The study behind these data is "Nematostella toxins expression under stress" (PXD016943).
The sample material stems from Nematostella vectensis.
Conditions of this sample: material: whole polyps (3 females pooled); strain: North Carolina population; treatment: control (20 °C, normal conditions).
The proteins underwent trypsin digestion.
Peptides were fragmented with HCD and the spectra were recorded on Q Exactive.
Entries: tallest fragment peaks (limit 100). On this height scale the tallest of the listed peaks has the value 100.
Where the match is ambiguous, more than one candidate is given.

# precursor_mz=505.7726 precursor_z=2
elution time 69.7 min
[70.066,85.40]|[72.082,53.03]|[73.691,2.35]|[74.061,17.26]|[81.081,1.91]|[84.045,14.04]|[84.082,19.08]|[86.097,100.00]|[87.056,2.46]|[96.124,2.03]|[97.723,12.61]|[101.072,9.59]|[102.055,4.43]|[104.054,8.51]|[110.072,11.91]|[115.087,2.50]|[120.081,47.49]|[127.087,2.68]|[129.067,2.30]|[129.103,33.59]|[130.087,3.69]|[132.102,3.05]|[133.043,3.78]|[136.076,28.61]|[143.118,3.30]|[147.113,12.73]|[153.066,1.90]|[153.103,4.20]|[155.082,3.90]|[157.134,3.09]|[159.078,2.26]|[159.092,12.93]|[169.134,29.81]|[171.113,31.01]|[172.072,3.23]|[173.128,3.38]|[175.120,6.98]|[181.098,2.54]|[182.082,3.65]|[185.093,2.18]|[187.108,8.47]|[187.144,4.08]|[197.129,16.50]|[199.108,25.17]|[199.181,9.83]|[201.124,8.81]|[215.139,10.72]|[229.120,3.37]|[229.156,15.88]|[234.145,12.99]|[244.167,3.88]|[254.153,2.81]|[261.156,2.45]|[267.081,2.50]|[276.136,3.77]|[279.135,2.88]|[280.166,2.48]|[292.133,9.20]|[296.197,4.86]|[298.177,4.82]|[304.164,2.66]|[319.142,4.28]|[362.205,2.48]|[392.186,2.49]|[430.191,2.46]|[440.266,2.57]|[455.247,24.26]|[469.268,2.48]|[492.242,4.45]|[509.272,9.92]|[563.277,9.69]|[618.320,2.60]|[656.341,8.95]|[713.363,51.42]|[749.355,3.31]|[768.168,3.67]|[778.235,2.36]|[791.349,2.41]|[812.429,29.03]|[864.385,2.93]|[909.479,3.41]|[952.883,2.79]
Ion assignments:
* 147.113 = y1
* 234.145 = y2
* 362.205 = y3
* 509.272 = y4
* 656.341 = y5
* 713.363 = y6
* 812.429 = y7
* 909.479 = y8
* 455.247 = y8 2+
* 199.108 = b2
* 298.177 = b3
* 129.103 = y1-H2O
* 130.087 = y1-NH3
* 492.242 = y4-NH3
* 181.098 = b2-H2O
* 280.166 = b3-H2O
* 74.061 = a1
* 171.113 = a2
* 169.134 = int PV-CO
* 197.129 = int PV
* 254.153 = int PVG
* 276.136 = int FQ
* 304.164 = int VGF
* 70.066 = Imm-P
* 72.082 = Imm-V
* 84.045 = Imm-Q-NH3
* 84.082 = Imm-K-NH3
* 101.072 = Imm-Q
* 120.081 = Imm-F
Proposed sequence: TPVGFFQSK [99%]
Molecular formula: C48H71N11O13; Monoisotopic mass: 1009.5233 Da; Error: +7.3 ppm; Organism: Nematostella vectensis; Measured neutral mass: 1009.531 Da